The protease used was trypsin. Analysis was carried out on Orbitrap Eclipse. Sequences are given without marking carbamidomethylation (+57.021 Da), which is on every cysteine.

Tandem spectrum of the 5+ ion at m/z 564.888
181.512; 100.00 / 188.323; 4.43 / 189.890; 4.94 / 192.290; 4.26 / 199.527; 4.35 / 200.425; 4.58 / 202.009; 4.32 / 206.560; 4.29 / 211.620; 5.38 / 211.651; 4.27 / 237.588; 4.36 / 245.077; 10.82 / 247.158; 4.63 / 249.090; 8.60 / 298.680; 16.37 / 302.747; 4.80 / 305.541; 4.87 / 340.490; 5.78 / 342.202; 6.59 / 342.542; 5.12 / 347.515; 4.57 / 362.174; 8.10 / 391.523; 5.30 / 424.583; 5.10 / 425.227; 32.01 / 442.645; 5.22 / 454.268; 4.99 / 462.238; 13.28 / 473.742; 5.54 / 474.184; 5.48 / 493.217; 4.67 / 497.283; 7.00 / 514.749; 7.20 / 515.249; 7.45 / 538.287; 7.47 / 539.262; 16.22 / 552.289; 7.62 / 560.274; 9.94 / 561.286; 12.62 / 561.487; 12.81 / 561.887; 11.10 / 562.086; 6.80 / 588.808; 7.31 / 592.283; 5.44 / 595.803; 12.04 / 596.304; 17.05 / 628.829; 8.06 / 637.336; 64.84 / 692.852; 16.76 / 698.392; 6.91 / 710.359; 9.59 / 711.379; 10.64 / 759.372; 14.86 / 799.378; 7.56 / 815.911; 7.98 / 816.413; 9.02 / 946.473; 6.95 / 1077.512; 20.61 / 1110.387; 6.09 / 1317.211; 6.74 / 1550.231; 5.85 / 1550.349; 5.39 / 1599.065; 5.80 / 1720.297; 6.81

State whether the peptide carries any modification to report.
Yes; oxidation on M2.

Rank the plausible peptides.
TM[Oxidation]LMKPDIMLLDEPTNHLDVHNVK (strong, 95%)

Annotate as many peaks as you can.
245.077 [internal DE], 249.090 [b2], 298.680 [y5++], 342.202 [internal LLD], 362.174 [b3], 425.227 [y11+++], 454.268 [internal KPDI], 473.742 [b8++], 493.217 [b4], 497.283 [y4], 538.287 [y9++], 539.262 [b9++], 561.286 [precursor-H2O^5], 561.487 [precursor-NH3^5], 588.808 [y10++], 595.803 [b10++], 596.304 [b10++ iso1], 628.829 [y11-NH3++], 637.336 [y11++], 692.852 [y12-H2O++], 711.379 [y6], 759.372 [y13++], 815.911 [y14++], 816.413 [y14++ iso1], 946.473 [b8], 1077.512 [b9]

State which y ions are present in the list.
y4, y5, y6, y9, y10, y11, y13 and y14.

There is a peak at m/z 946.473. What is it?
mz=946.473; ion=b8; description=the first 8 residues (TMLMKPDI), charge 1+

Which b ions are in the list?
b2, b3, b4, b8, b9 and b10.